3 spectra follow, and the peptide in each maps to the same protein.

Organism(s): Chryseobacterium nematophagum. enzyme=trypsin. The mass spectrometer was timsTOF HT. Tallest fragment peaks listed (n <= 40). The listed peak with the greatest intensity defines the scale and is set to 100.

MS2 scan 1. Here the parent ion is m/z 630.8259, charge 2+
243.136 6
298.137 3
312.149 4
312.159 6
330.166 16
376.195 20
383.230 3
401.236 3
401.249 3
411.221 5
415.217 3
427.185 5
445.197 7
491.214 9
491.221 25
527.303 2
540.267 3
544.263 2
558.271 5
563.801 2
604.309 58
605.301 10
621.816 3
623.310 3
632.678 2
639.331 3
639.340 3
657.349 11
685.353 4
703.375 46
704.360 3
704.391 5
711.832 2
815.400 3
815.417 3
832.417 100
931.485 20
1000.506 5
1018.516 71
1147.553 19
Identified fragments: 376.195 (y4), 491.221 (y5 +D), 604.309 (y6 +I), 703.375 (y7 +V), 832.417 (y8 +E), 931.485 (y9 +V), 1018.516 (y10 +S), 1147.553 (y11 +E), 243.136 (b2 +IE), 330.166 (b3 +S), 558.271 (b5 +VE), 657.349 (b6 +V), 815.400 (y8-NH3), 1000.506 (y10-H2O), 312.159 (b3-H2O), 411.221 (b4-H2O), 540.267 (b5-H2O), 639.331 (b6-H2O), 621.816 (parent-H2O^2+), 415.217 (internal SVEV), 445.197 (internal ESVE)
Best match: IESVEVIDGSGR
Estimated confidence: firm, 99%

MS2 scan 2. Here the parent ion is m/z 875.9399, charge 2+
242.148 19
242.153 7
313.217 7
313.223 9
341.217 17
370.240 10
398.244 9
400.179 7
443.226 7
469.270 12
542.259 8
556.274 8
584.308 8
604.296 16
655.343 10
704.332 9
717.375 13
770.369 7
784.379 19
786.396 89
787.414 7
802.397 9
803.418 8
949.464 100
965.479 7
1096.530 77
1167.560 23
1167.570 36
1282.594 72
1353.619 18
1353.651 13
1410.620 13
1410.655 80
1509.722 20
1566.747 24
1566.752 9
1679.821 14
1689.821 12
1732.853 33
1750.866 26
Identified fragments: 604.296 (y5), 717.375 (y6 +L), 786.396 (y7 +S[-18.0106]), 949.464 (y8 +Y), 1096.530 (y9 +F), 1167.570 (y10 +A), 1282.594 (y11 +D), 1353.619 (y12 +A), 1410.655 (y13 +G), 1509.722 (y14 +V), 1566.747 (y15 +G), 1679.821 (y16 +L), 242.148 (b3 +ALG), 341.217 (b4 +V), 398.244 (b5 +G), 469.270 (b6 +A), 584.308 (b7 +D), 655.343 (b8 +A), 802.397 (b9 +F), 965.479 (b10 +Y), 313.223 (a4), 1750.866 (parent)
Best match: ALGVGADAFYS[-18.0106]LVDNEK
Estimated confidence: good, 90%

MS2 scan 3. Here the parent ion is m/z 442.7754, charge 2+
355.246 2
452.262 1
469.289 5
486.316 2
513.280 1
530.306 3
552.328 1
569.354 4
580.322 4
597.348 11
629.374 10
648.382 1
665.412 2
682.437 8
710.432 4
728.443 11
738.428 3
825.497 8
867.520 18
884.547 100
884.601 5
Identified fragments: 530.306 (y4), 629.374 (y5 +V), 728.443 (y6 +V), 355.246 (b3 +RVV), 469.289 (b4 +N), 597.348 (b5 +Q), 710.432 (b6 +I), 513.280 (y4-NH3), 452.262 (b4-NH3), 580.322 (b5-NH3), 569.354 (a5), 682.437 (a6), 884.547 (parent)
Best match: RVVNQIR
Estimated confidence: firm, 99%

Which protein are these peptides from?
T9SS C-terminal target domain-containing protein (D1632_04965, A0A3M7LFJ5).

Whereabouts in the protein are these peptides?
ALGVGADAFYSLVDNEK (624-640), IESVEVIDGSGR (756-767), RVVNQIR (767-773).

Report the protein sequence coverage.
A total of 35 of 806 residues (4%).